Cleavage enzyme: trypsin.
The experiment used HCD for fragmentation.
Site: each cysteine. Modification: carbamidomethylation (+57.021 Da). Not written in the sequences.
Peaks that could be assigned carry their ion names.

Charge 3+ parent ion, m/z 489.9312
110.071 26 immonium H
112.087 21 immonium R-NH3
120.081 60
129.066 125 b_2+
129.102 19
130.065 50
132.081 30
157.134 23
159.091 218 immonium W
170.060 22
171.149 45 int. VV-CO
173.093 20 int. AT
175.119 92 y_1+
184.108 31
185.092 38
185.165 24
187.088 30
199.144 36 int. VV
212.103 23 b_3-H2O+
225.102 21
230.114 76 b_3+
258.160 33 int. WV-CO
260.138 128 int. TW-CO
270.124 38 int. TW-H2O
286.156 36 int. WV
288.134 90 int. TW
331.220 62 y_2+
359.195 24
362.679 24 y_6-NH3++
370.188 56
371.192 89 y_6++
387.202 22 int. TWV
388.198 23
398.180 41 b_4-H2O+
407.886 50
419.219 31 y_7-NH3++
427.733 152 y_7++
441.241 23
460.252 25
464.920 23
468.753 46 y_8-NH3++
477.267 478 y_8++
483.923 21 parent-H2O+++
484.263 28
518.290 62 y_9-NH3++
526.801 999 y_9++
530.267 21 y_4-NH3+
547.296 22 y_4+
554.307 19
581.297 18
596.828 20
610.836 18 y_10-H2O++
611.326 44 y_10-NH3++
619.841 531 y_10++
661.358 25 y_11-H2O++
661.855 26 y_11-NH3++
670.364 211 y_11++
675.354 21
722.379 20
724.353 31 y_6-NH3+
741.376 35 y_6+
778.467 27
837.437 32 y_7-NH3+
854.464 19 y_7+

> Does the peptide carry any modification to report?
No modification to report.

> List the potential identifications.
GATWVVLGHSERR
Est. probability: 99%

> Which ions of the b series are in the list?
b2 and b3.

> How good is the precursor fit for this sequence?
The theoretical value, m/z 489.9320, yields a relative error of -1.7 ppm.

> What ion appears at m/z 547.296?
You are looking at y_4+ at m/z 547.296, which corresponds to the last 4 residues (SERR), charge 1+.

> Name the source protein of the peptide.
Triosephosphate isomerase (TPI1, P60174, Homo sapiens), residues 88 to 100; the same sequence is also encoded elsewhere (other genes: 1).